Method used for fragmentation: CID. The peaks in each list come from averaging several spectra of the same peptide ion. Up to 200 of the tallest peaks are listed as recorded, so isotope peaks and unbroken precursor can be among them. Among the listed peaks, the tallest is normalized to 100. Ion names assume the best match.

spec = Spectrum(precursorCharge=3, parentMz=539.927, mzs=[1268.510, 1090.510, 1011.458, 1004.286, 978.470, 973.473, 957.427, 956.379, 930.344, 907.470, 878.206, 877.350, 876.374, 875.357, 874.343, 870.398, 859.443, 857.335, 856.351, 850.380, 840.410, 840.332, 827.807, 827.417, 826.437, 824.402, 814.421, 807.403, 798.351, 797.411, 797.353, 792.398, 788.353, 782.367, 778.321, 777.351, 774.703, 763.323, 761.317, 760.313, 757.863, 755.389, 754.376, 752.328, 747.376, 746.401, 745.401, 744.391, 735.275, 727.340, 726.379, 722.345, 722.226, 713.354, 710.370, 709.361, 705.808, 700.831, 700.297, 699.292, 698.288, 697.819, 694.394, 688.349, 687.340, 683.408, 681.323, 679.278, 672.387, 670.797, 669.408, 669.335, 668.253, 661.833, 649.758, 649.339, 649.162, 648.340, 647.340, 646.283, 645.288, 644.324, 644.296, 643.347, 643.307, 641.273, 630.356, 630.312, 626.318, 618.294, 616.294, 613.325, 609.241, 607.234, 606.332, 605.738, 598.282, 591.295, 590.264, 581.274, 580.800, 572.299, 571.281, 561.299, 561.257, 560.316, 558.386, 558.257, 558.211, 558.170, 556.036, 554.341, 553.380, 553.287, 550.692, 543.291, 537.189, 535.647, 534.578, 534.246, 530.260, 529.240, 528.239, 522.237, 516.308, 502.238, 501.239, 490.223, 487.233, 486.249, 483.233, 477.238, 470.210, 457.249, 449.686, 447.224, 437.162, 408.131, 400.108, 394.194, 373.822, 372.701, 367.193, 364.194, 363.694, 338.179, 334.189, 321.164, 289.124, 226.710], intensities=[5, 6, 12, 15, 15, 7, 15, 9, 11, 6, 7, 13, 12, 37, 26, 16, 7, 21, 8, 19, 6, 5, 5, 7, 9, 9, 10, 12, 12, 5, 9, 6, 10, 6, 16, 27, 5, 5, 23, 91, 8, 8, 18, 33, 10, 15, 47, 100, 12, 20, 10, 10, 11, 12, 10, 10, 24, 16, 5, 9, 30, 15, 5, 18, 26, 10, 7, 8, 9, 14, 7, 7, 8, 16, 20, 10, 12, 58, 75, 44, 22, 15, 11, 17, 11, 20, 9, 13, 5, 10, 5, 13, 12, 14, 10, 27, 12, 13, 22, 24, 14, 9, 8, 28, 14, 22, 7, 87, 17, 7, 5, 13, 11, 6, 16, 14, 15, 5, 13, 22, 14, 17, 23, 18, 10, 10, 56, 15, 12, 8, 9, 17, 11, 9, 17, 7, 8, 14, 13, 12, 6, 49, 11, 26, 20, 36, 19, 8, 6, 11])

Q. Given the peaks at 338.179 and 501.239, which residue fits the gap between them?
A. The distance between the peaks is 163.060, which fits the residue mass of tyrosine (Y), 163.063.

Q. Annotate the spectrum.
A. 447.224 = y(3); 560.316 = y(4); 647.340 = y(5); 744.391 = y(6); 372.701 = y(6)²⁺; 973.473 = y(8); 487.233 = y(8)²⁺; 338.179 = b(3); 501.239 = b(4); 558.257 = b(5); 645.288 = b(6); 760.313 = b(7); 874.343 = b(8); 543.291 = y(4)-NH3; 630.312 = y(5)-NH3; 726.379 = y(6)-H2O; 363.694 = y(6)-H2O²⁺; 522.237 = y(9)-NH3²⁺; 483.233 = b(4)-H2O; 856.351 = b(8)-H2O; 857.335 = b(8)-NH3; 530.260 = a(5); 534.246 = prec-NH3³⁺; 598.282 = internal PSLNW; 502.238 = b(4) M+1; 534.578 = prec-NH3³⁺ M+1; 648.340 = y(5) M+1; 649.339 = y(5) M+2; 745.401 = y(6) M+1; 746.401 = y(6) M+2; 761.317 = b(7) M+1

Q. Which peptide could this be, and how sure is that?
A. SHLYGSDNPSLNWK - confident

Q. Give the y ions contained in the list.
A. y3, y4, y5, y6 and y8.

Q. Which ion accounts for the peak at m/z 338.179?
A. The m/z 338.179 peak is b(3), meaning the first 3 residues (SHL), charge 1+.

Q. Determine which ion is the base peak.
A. For m/z 744.391, the assignment is y(6): the last 6 residues (PSLNWK), charge 1+.